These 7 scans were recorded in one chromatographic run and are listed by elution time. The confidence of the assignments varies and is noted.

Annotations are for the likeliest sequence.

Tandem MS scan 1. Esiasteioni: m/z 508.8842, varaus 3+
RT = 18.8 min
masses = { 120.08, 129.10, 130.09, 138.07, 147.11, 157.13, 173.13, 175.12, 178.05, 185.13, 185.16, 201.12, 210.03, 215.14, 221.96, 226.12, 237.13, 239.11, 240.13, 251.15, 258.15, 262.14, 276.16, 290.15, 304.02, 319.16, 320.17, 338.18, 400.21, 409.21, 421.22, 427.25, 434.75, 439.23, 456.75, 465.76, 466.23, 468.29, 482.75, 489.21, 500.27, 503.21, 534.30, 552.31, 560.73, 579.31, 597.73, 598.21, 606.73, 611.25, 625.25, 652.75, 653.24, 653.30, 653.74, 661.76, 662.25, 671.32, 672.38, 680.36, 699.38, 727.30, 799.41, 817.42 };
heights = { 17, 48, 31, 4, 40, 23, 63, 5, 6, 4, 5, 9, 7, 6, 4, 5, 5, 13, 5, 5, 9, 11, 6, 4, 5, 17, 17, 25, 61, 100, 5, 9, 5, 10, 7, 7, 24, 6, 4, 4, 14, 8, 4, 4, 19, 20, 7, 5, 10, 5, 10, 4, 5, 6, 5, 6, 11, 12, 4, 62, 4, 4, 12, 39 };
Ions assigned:
y1 +K: 147.11
y2 +E: 276.16
y10 2+: 606.73
y12 2+ +LQ: 727.30
b2 +AL: 185.13
y1-H2O: 129.10
y1-NH3: 130.09
y2-H2O: 258.15
y10-H2O 2+: 597.73
y11-H2O 2+: 661.76
y11-NH3 2+: 662.25
a2: 157.13
Peptide call: ALQPLEEGEDEEK, carrying a calcium ion in place of two protons (+37.947 Da) at an undetermined site
Reliability: tentative
Observed mass: 1523.631 Da

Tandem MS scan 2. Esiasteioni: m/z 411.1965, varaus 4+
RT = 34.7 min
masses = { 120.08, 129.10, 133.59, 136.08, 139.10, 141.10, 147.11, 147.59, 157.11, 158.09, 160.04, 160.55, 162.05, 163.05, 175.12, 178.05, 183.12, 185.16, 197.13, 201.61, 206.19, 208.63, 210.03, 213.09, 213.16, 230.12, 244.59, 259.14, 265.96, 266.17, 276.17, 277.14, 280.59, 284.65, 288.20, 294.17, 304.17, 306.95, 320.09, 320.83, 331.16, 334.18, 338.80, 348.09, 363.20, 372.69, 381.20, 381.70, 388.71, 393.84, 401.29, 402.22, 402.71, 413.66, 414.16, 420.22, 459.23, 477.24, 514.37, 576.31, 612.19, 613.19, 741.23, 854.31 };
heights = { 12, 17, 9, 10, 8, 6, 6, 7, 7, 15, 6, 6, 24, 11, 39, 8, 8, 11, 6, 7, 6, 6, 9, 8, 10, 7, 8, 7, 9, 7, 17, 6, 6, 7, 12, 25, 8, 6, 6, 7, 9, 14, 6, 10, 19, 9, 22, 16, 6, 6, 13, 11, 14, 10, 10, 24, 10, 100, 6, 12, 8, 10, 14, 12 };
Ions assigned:
y1 +R: 175.12
y2 +T: 276.17
y3 +S: 363.20
y4 +G: 420.22
y5 +G: 477.24
y6 +V: 576.31
b3 +KSD: 331.16
b5 +ID[+52.9115]: 612.19
b6 +E: 741.23
b7 +I: 854.31
y1-H2O: 157.11
y1-NH3: 158.09
y2-NH3: 259.14
y4-H2O 2+: 201.61
y5-H2O: 459.23
y5-H2O 2+: 230.12
internal IV-CO: 185.16
internal IV: 213.16
Peptide call: KSDIDEIVLVGGSTR with an iron(III) ion in place of three protons (+52.911 Da); the site is not settled
Reliability: good
Protein match: Endoplasmic reticulum chaperone BiP (HSPA5, P11021) | Position in protein: 353-367 | Observed mass: 1640.757 Da

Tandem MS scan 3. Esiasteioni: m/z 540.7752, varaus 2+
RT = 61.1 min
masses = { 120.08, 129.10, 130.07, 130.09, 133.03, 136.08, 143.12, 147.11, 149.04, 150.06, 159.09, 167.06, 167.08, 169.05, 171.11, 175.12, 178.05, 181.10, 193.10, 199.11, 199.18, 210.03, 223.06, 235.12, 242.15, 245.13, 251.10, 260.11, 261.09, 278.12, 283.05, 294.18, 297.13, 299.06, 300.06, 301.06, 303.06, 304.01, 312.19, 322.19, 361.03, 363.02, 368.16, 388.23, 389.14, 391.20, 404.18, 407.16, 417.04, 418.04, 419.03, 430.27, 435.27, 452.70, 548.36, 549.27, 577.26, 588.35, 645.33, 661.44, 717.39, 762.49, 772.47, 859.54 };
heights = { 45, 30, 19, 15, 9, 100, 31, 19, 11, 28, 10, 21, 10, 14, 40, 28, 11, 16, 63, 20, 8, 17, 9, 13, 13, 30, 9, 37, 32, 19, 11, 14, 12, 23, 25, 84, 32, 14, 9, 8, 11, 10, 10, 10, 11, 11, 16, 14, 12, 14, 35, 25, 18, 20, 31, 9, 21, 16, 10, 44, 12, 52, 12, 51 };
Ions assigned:
y1 +M: 150.06
y2 +Q: 278.12
y3 +I: 391.20
b2 +AV: 171.11
b5 +ENY: 577.26
y2-H2O: 260.11
y2-NH3: 261.09
a2: 143.12
a5: 549.27
immonium Y: 136.08
Peptide call: AVENYLIQM
Reliability: fair
Observed mass: 1079.536 Da

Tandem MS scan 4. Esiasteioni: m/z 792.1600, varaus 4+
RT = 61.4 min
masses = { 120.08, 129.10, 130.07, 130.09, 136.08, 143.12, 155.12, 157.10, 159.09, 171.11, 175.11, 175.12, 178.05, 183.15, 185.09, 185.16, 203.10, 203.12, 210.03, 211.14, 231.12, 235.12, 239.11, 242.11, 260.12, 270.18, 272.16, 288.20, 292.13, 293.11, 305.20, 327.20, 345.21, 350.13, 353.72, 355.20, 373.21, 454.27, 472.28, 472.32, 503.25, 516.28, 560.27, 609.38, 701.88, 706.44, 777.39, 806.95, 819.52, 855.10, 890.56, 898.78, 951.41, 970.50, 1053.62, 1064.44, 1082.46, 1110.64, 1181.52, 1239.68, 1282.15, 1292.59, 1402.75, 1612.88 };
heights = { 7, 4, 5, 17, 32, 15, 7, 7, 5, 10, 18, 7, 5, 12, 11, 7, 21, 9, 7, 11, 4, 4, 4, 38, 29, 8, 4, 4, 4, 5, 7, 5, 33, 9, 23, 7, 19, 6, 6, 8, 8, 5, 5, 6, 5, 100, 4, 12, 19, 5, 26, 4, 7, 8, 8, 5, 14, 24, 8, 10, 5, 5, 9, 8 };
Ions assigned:
y1 +R: 175.12
y2 +L: 288.20
y4 +AI: 472.32
y5 +H: 609.38
y5 2+: 305.20
y6 +P: 706.44
y6 2+: 353.72
y7 +L: 819.52
y8 +A: 890.56
y9 +Y: 1053.62
y10 +G: 1110.64
y11 +E: 1239.68
y12 +Y: 1402.75
y12 2+: 701.88
y14 +PI: 1612.88
y14 2+: 806.95
y24 2+: 1282.15
y24 3+: 855.10
b2 +TT: 203.10
b3 +G: 260.12
b4 +I: 373.21
b5 +V: 472.28
b2-H2O: 185.09
b3-H2O: 242.11
b4-H2O: 355.20
b5-H2O: 454.27
a2: 175.11
a4: 345.21
internal GV-CO: 129.10
internal GI-CO: 143.12
internal GV: 157.10
internal GI: 171.11
internal PI-CO: 183.15
internal VM-CO: 203.12
internal PI: 211.14
internal VM: 231.12
internal PH: 235.12
internal HT: 239.11
internal GIV: 270.18
internal TGI: 272.16
internal GYA: 292.13
internal YE: 293.11
internal YEG: 350.13
internal PIYE: 503.25
internal PIYEG: 560.27
immonium Y: 136.08
Peptide call: TTGIVMDSGDGVT[-18.0106]HTVPIYEGYALPHAILR
Reliability: speculative
Competing matches: TTGIVMDSGDGVTHT[-18.0106]VPIYEGYALPHAILR (speculative); TTGIVMD[-18.0106]SGDGVTHTVPIYEGYALPHAILR (speculative); TTGIVMDSGD[-18.0106]GVTHTVPIYEGYALPHAILR (speculative)
Observed mass: 3164.611 Da

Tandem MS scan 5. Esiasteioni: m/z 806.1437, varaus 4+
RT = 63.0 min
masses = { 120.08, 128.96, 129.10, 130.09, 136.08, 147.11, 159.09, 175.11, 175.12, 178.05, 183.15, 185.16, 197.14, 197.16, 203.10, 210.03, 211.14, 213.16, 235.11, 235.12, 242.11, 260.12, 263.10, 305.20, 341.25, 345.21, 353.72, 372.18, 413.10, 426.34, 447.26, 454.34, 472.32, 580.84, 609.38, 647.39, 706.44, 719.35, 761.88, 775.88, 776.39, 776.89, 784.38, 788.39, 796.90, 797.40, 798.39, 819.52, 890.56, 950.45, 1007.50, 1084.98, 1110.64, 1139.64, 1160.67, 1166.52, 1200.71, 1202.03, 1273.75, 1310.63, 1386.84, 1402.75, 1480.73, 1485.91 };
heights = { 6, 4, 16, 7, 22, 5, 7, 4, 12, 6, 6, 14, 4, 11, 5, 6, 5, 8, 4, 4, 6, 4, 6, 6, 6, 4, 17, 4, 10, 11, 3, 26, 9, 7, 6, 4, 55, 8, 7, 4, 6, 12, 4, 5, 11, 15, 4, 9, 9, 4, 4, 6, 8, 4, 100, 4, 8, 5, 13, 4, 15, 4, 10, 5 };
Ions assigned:
y1 +R: 175.12
y4 +AIL: 472.32
y5 +H: 609.38
y5 2+: 305.20
y6 +P: 706.44
y6 2+: 353.72
y7 +L: 819.52
y8 +A: 890.56
y10 +GY: 1110.64
y12 +YE: 1402.75
y26 3+: 950.45
b2 +TT: 203.10
b3 +G: 260.12
b21 2+: 1084.98
b22 2+ +Y: 1166.52
b23 2+ +A: 1202.03
b3-H2O: 242.11
a2: 175.11
immonium Y: 136.08
Peptide call: TTGIVMDSGDGVTHTVPIYEGYALPHAILR with a calcium ion in place of two protons (+37.947 Da); the site is not settled
Reliability: tentative
Observed mass: 3220.546 Da

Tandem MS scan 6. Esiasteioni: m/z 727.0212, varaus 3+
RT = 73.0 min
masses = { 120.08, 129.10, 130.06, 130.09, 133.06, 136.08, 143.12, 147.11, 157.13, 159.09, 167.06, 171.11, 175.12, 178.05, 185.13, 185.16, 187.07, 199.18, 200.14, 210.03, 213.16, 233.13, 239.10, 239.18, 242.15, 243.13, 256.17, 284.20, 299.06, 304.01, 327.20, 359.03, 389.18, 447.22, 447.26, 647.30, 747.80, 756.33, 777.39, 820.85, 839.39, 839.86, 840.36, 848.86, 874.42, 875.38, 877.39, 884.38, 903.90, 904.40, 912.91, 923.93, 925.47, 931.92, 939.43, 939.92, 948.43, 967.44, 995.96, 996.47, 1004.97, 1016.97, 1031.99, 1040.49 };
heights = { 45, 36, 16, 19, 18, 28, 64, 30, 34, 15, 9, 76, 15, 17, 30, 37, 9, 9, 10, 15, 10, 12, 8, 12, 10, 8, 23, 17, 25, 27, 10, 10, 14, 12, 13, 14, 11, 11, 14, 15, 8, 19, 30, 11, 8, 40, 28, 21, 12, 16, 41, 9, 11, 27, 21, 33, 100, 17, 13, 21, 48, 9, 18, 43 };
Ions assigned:
y1 +K: 147.11
y4 +NAD: 447.22
y6 +AE: 647.30
y8 +NL: 874.42
y13 2+: 756.33
y14 2+ +E: 820.85
y15 2+ +L: 877.39
y16 2+ +A: 912.91
y17 2+ +A: 948.43
y18 2+ +I: 1004.97
y19 2+ +A: 1040.49
b2 +VA: 171.11
b3 +I: 284.20
y1-H2O: 129.10
y1-NH3: 130.09
y16-NH3 2+: 904.40
y17-H2O 2+: 939.43
y17-NH3 2+: 939.92
y18-H2O 2+: 995.96
a2: 143.12
internal AI-CO: 157.13
internal AI: 185.13
internal VL-CO: 185.16
internal AD: 187.07
internal VL: 213.16
internal LE: 243.13
internal AIA: 256.17
internal AIAA: 327.20
y18-H2O 2+ M+1: 996.47
Peptide call: VAIAALEVLEEENLAENADK with a calcium ion in place of two protons (+37.947 Da) (unlocalised)
Reliability: good
Protein match: Ornithine aminotransferase, mitochondrial (OAT, P04181) | Position in protein: 332-351 | Observed mass: 2178.042 Da

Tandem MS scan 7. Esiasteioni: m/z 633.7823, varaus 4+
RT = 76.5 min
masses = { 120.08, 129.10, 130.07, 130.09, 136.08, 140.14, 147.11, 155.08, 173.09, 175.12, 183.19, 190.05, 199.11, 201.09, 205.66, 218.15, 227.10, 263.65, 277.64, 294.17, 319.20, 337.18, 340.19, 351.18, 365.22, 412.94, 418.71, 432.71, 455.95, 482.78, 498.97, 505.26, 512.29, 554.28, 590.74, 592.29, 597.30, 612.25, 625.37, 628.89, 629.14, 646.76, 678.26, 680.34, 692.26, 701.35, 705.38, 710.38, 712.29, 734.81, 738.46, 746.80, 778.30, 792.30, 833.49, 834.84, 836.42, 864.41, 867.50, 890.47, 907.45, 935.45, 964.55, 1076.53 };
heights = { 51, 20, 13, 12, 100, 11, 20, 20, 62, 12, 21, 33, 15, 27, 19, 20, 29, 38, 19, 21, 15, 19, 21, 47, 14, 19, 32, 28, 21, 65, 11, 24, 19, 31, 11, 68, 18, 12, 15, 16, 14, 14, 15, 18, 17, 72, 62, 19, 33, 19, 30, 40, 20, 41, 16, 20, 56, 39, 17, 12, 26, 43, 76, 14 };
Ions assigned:
y1 +K: 147.11
y2 +A: 218.15
y3 +T: 319.20
y5 +GE: 505.26
y6 +S: 592.29
y7 +L: 705.38
y8 +M: 836.42
y8 2+: 418.71
b2 +AE: 201.09
y1-H2O: 129.10
y1-NH3: 130.09
a2: 173.09
Peptide call: AEGSDVANAVLDGADC[+57.0215]IMLSGETAK + a potassium ion in place of a proton (+37.956 Da) (site open)
Reliability: tentative
Observed mass: 2531.100 Da

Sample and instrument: The sample was prepared from Homo sapiens. Conditions of this sample: material: oocyte (single cell); time: germinal vesicle stage; treatment: none (immature). Proteins were cut into peptides with trypsin. The fragmentation method was HCD, and the measurements were made on Q Exactive HF.